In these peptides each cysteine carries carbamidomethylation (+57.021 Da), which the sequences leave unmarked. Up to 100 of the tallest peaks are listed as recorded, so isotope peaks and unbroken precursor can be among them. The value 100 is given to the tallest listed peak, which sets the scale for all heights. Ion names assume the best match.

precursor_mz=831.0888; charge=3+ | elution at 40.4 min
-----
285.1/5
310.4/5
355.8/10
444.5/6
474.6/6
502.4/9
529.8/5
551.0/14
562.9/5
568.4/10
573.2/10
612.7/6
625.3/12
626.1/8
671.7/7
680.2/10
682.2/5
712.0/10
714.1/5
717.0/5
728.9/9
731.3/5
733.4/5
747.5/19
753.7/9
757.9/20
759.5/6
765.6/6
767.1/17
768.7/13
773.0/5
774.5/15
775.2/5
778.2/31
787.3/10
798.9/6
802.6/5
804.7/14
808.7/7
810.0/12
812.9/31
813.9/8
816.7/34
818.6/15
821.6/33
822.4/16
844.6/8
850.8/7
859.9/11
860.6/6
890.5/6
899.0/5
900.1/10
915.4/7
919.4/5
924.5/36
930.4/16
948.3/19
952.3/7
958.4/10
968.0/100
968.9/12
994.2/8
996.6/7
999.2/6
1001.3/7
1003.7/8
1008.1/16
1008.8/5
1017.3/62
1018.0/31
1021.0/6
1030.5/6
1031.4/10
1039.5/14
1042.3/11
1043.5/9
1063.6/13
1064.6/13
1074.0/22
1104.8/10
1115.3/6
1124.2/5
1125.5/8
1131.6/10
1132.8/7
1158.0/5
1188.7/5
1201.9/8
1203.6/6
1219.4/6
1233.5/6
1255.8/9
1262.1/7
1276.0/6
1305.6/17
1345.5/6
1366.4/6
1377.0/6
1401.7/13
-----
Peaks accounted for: 948.3 -> y8, 859.9 -> y16 2+, 924.5 -> y17 2+, 968.0 -> y18 2+, 1017.3 -> y19 2+, 1074.0 -> y20 2+, 844.6 -> b9, 930.4 -> y8-H2O, 1043.5 -> y9-H2O, 1131.6 -> b12 or y21 2+
Best candidate: SAADLVSEATVSVVTLPNDDM[+15.9949]KGR, 90%
PTMs: oxidation on M21
Error: +7.0 ppm
Matched intensity: 25%
Cleavages seen: 7 of 23
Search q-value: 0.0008
Species: Trichococcus patagoniensis
Residues whose order the peaks leave open: S1-D4, T10-L16, P17-R24

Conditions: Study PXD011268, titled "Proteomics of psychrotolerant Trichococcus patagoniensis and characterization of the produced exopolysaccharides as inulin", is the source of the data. The sample comes from Trichococcus patagoniensis. The sample: strain: DSM 18806T; material: cells; treatment: growth at 30 °C; extract: French press lysate, in-gel tryptic digest; fraction: gel slice a. Digestion enzyme: trypsin. Peptides were fragmented with CID and the spectra were recorded on LTQ Orbitrap. Low-resolution MS/MS; allow 0.5 m/z on fragment masses.